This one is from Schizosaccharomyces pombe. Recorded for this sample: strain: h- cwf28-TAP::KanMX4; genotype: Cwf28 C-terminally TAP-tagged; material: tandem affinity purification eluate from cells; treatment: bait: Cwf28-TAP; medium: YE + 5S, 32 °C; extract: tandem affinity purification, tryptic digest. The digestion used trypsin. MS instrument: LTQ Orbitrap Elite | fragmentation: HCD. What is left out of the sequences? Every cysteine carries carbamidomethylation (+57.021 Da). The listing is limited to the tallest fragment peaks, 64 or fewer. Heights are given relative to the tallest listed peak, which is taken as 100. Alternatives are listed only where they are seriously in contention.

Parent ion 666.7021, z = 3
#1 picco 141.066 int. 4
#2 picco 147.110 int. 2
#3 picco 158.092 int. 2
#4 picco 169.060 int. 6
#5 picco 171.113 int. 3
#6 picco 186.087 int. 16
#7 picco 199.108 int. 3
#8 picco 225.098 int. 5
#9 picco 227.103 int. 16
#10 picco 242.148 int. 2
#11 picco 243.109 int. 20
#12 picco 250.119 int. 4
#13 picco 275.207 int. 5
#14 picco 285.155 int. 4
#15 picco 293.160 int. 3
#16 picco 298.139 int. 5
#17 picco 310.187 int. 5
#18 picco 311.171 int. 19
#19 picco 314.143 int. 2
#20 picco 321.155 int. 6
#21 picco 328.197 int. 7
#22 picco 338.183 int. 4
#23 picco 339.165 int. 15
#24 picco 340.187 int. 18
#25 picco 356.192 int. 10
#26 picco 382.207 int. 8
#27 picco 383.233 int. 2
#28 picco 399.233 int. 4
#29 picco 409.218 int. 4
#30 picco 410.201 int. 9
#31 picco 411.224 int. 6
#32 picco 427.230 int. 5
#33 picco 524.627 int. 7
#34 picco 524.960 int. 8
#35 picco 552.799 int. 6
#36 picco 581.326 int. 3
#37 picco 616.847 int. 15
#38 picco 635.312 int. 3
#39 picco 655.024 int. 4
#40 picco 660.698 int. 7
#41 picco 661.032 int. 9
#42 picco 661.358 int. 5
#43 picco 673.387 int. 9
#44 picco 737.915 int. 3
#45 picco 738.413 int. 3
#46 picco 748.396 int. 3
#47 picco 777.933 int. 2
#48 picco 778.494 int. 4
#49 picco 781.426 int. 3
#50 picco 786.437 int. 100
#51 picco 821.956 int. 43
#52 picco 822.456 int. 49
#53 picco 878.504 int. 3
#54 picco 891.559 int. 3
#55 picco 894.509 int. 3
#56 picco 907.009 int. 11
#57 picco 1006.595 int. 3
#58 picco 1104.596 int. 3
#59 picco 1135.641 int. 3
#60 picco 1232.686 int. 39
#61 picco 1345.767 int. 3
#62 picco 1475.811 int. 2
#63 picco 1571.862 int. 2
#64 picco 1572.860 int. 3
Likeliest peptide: ANGLAPELPEDLYNLIKK
Confidence: confident, 99%
Explained intensity: 83%; Cleavages seen: 13 of 17; Source protein: Small ribosomal subunit protein uS15 (rps13, P28189); Taxon: Schizosaccharomyces pombe; Order not shown by the fragments: A1-N2, Y13-I16
Peak annotations: y13^2 786.44; y14^2 13C 822.46; y14^2 821.96; y10 1232.69; b3 243.11; int. PEL 340.19; b2 186.09; int. PE 227.10; b4-17 339.17; y10^2 616.85; y16^2 907.01; b4 356.19; p-17^3 661.03; y11^2 673.39; b5-17 410.20; a4 328.20; p-18^3 660.70; int. LAPE 411.22; b2-17 169.06; int. APE 298.14; b3-18 225.10; y2 275.21; b5 427.23; a5 399.23; b4-18 338.18; int. NGL 285.16; b5-18 409.22; y6 778.49; y15^2 878.50; y12^2 13C 738.41; int. GL 171.11; y12^2 737.92; y7 891.56; y11 1345.77; b8-18 748.40; y13 13C 1572.86; int. PE-28 199.11; y8 1006.60; y9 1135.64; b7-18 635.31; a2 158.09; y13-17^2 777.93; int. GLA 242.15; y1 147.11; y13 1571.86